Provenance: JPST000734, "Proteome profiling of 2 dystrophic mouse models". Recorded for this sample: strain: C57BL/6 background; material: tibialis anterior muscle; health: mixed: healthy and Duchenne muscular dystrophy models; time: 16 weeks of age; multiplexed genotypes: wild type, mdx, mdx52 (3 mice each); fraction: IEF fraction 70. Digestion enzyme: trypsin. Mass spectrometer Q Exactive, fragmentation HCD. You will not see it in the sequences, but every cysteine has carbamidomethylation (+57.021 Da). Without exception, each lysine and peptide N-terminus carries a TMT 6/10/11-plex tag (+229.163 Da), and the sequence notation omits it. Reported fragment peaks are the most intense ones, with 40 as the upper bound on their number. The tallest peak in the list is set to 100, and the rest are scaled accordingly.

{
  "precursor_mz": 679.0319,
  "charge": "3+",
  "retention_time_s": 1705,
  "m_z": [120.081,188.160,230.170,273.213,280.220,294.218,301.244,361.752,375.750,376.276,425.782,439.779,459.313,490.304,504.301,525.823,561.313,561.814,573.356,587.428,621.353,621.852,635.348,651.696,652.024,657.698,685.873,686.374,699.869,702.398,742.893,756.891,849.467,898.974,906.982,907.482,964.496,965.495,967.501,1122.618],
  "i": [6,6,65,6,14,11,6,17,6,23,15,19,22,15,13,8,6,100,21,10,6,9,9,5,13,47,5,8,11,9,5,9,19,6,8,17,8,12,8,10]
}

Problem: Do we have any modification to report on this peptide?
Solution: Yes. To report: oxidation on M9.

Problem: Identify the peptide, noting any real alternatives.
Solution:
* KYQEDFENM(ox)K | 99%

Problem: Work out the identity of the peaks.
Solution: 561.81: b5++, 230.17: cleaved tag, 657.70: parent-CH4SO+++, 376.28: y1, 459.31: y2-CH4SO, 573.36: y3-CH4SO, 849.47: y5-CH4SO, 439.78: b3++, 504.30: b4++, 699.87: b7++, 294.22: b1++, 587.43: b1, 1122.62: b5, 702.40: y4-CH4SO, 635.35: b6++, 756.89: b8++, 964.50: y6-CH4SO, 375.75: b2++, 120.08: imm. F

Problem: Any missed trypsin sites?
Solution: Cleavage did not occur after K1; the total is 1.